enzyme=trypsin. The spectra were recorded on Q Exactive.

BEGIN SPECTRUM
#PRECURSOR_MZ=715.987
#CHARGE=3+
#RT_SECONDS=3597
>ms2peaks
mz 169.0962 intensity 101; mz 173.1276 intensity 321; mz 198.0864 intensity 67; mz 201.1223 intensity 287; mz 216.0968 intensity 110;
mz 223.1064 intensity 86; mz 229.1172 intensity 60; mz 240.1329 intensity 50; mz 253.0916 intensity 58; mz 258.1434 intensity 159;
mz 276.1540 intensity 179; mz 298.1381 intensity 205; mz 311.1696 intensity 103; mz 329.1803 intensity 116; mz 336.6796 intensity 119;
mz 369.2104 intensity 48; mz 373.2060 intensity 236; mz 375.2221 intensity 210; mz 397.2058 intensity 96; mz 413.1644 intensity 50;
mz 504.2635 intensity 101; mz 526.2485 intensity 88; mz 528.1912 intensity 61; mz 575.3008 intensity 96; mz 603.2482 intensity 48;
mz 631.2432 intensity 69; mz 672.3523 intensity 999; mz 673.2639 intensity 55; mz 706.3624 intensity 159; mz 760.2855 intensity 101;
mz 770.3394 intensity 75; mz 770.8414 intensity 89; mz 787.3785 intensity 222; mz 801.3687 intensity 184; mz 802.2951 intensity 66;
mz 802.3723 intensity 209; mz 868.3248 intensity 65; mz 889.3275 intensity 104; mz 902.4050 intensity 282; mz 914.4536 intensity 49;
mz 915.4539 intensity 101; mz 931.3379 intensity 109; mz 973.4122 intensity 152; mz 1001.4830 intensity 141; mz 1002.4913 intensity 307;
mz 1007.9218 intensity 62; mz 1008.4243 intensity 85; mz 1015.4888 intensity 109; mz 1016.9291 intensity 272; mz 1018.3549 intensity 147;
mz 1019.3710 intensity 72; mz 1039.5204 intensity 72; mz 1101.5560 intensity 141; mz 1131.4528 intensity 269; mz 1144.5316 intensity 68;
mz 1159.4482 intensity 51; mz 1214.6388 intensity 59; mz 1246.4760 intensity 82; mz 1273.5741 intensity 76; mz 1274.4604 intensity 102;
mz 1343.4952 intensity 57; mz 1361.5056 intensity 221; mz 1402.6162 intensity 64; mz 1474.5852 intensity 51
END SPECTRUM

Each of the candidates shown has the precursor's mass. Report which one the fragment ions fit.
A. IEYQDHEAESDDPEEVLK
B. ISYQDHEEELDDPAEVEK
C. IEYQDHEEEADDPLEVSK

B, i.e. ISYQDHEEELDDPAEVEK. How many b and y ions match? 1 for A, 18 for B and 2 for C.

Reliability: very high
Matched peaks: y2 at 276.1540, y3 at 375.2221, y4 at 504.2635, y5 at 575.3008, y6 at 672.3523, y6(2+) at 336.6796, y7 at 787.3785, y8 at 902.4050, y9 at 1015.4888, y10 at 1144.5316, y11 at 1273.5741, y12 at 1402.6162, y13(2+) at 770.3394, y16(2+) at 973.4122, y17(2+) at 1016.9291, b2 at 201.1223, b9 at 1131.4528, b12 at 1474.5852, y2-18 at 258.1434, y17-18(2+) at 1007.9218, y17-17(2+) at 1008.4243, a2 at 173.1276, internal PA at 169.0962, internal LD at 229.1172, internal DH at 253.0916, internal PAE at 298.1381, internal PAEV at 397.2058, internal DPAE at 413.1644, internal PAEVE at 526.2485, y13(2+) M+1 at 770.8414